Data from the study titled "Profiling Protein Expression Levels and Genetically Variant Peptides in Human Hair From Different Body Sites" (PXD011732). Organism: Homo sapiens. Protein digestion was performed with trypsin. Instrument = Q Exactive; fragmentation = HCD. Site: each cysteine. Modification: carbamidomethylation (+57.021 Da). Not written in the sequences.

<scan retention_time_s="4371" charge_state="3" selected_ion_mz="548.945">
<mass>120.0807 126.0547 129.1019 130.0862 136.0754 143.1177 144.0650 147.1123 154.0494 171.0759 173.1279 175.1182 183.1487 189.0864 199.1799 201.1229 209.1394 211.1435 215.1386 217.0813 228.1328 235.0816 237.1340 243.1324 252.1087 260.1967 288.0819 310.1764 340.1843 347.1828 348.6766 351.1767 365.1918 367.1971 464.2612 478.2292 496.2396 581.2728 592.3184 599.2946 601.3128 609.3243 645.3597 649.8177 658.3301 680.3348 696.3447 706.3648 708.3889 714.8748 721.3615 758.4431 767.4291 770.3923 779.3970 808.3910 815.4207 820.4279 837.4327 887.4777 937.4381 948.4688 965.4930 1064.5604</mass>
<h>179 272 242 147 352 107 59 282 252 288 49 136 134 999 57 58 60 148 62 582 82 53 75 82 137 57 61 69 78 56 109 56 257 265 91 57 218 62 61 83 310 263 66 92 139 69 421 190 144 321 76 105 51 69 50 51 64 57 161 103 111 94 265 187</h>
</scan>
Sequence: SELNHVQEVLEGYK
Confidence: 0.99
Other candidates: -
PTMs: none
Formula: C72H113N19O25
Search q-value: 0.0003
Explained peaks: 129.1019 y1-H2O | 130.0862 y1-NH3 | 136.0754 immonium Y | 147.1123 y1 | 189.0864 a2 | 209.1394 internal HV-CO | 215.1386 internal EL-CO | 217.0813 b2 | 228.1328 internal LN | 237.1340 internal HV | 243.1324 internal EL | 252.1087 internal NH | 310.1764 y2 | 351.1767 internal NHV | 365.1918 internal LNH | 367.1971 y3 | 464.2612 internal LNHV | 478.2292 y4-H2O | 496.2396 y4 | 601.3128 y10(2+) | 609.3243 y5 | 649.8177 y11-NH3(2+) | 658.3301 y11(2+) | 680.3348 b6 | 706.3648 y12-NH3(2+) | 708.3889 y6 | 714.8748 y12(2+) | 770.3923 y13-H2O(2+) | 779.3970 y13(2+) | 808.3910 b7 | 837.4327 y7 | 937.4381 b8 | 948.4688 y8-NH3 | 965.4930 y8 | 1064.5604 y9